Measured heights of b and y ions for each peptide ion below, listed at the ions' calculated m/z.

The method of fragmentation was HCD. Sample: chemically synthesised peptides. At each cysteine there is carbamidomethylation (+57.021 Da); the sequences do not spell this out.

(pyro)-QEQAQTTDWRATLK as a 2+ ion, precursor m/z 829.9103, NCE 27
147.113 25 y1
241.082 8 b2
260.197 20 y2
361.245 6 y3
369.140 100 b3
432.282 9 y4
440.178 52 b4
568.236 16 b5
588.383 13 y5
610.325 13 y10^2
645.844 26 y11^2
669.284 26 b6
709.873 16 y12^2
774.462 69 y6
885.358 7 b8
889.489 22 y7
990.537 30 y8
1091.584 63 y9
1219.643 22 y10
1290.680 10 y11
1298.576 7 b11
1399.624 16 b12
1512.708 15 b13

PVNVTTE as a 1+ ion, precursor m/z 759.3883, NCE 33
148.060 2 y1
197.128 25 b2
249.108 4 y2
311.171 100 b3
350.156 5 y3
410.240 26 b4
511.287 8 b5

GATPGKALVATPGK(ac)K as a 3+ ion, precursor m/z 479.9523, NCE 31
129.066 7 b2
147.113 4 y1
230.114 13 b3
236.150 30 y4^2
286.674 5 y5^2
317.218 7 y2
374.240 14 y3
471.293 100 y4
527.835 3 y10^2
556.345 3 y11^2
572.340 20 y5
583.320 8 b7
604.872 19 y12^2
643.377 29 y6
655.396 4 y13^2
696.404 14 b8
742.446 14 y7
795.472 5 b9
855.530 7 y8
866.509 4 b10
926.567 8 y9

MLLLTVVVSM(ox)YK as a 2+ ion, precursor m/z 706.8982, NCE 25
147.113 5 y1
245.132 60 b2
310.176 5 y2
358.216 76 b3
457.212 9 y3
471.300 14 b4
544.244 29 y4
572.348 13 b5
584.836 3 y10^2
643.312 29 y5
671.416 4 b6
742.380 72 y6
770.484 4 b7
841.449 45 y7
942.496 100 y8
1055.581 57 y9
1168.665 36 y10
1281.749 4 y11

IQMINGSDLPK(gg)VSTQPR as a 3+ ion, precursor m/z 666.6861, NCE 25
175.119 4 y1
242.150 64 b2
272.172 13 y2
373.190 25 b3
400.230 5 y3
486.274 6 b4
501.278 8 y4
513.788 89 y8^2
570.330 11 y9^2
588.310 42 y5
600.317 6 b5
627.844 2 y10^2
657.339 7 b6
671.360 3 y11^2
687.378 20 y6
699.870 14 y12^2
756.892 27 y13^2
813.434 27 y14^2
859.398 13 b8
878.954 100 y15^2
929.516 6 y7
942.983 10 y16^2
972.482 8 b9
1026.569 50 y8
1139.653 5 y9
1254.680 5 y10
1398.734 3 y12

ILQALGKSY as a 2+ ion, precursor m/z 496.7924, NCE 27
182.081 16 y1
227.175 62 b2
269.113 16 y2
284.160 12 y5^2
355.234 34 b3
383.708 26 y7^2
397.208 13 y3
426.271 24 b4
440.250 18 y8^2
454.230 70 y4
539.355 7 b5
567.314 49 y5
596.377 2 b6
638.351 100 y6
724.472 3 b7
766.409 90 y7
811.504 9 b8
879.493 33 y8